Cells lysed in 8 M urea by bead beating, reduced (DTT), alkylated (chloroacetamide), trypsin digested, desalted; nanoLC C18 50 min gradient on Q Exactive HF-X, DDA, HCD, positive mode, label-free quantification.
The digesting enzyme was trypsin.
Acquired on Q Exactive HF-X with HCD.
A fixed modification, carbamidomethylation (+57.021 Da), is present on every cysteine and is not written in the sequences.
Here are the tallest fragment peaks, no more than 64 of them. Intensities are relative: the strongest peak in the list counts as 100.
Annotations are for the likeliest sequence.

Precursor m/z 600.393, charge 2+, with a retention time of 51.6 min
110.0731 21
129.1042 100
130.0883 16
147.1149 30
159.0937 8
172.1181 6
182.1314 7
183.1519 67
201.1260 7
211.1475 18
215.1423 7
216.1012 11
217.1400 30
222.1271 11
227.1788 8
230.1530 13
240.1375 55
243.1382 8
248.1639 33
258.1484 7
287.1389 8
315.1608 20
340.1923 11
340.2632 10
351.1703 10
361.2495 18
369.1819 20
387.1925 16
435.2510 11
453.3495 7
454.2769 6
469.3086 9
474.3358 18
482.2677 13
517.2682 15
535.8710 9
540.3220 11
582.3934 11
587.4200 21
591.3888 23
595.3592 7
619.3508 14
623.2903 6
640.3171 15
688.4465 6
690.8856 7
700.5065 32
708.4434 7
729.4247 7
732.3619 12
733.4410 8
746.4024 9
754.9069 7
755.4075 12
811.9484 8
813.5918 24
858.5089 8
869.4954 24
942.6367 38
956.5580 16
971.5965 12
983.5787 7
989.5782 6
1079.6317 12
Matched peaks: 147.1149 [y1 +K] | 248.1639 [y2 +T] | 361.2495 [y3 +I] | 474.3358 [y4 +L] | 587.4200 [y5 +L] | 700.5065 [y6 +L] | 813.5918 [y7 +I] | 942.6367 [y8 +E] | 535.8710 [y9^2 +K] | 258.1484 [b2 +EK] | 387.1925 [b3 +E] | 129.1042 [y1-18] | 130.0883 [y1-17] | 240.1375 [b2-18] | 369.1819 [b3-18] | 482.2677 [b4-18] | 595.3592 [b5-18] | 708.4434 [b6-18] | 230.1530 [a2] | 591.3888 [precursor-18^2] | 340.2632 [internal-ILL] | 453.3495 [internal-ILLL] | 469.3086 [internal-EILL]
Best candidate: EKEILLLITK
Reliability: confident, 99%
Molecular formula: C56H102N12O16
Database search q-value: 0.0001
Protein: DNA-binding response regulator (liaR, A0A1D2LZD5)
Taxon: Brochothrix thermosphacta